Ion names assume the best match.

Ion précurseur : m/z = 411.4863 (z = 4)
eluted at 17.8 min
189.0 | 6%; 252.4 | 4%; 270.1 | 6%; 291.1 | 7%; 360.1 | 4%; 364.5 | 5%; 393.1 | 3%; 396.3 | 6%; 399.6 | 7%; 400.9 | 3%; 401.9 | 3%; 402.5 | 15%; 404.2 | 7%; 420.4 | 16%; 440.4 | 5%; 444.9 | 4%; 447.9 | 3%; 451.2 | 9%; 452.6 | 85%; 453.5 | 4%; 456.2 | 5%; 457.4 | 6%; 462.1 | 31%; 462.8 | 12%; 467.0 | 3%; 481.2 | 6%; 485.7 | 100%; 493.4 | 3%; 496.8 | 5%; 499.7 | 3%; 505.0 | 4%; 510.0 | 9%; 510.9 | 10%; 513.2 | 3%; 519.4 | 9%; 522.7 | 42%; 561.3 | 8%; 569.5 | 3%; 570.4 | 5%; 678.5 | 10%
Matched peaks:
440.4 → y8++
496.8 → y9++
561.3 → y10++
420.4 → y11+++
678.5 → y12++
452.6 → y12+++
485.7 → y13+++
519.4 → y14+++
189.0 → b2
Proposed sequence: STVPHEIAVKYLASK
Estimated confidence: 99%
Mods: none; Calculated monoisotopic mass: 1641.9090 Da; Error: +4.3 ppm; Explained intensity: 51%; Bond coverage: 7 of 14; Protein: Small ribosomal subunit protein uS5 (rpsE, Q4AAF7); Protein positions: 126-140; Taxon: Mesomycoplasma hyopneumoniae; Neutral mass: 1641.916 Da; Order not shown by the fragments: A8-K15

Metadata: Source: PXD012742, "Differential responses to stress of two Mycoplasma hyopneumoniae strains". The study's record names Mesomycoplasma hyopneumoniae J and Mesomycoplasma hyopneumoniae 7448. The study compares proteome responses to heat and oxidative stress between a pathogenic (7448) and a non-pathogenic (J) strain of Mycoplasma hyopneumoniae. Cultures of each strain were grown under control or stress conditions, with biological replicates each analysed twice by LC-MS/MS. The sample: strain: 7448; treatment: control (no stress). Protein cleavage by trypsin. Peptides were fragmented with CID and the spectra were recorded on LTQ Orbitrap Elite. Fragment m/z values are accurate only to about 0.5.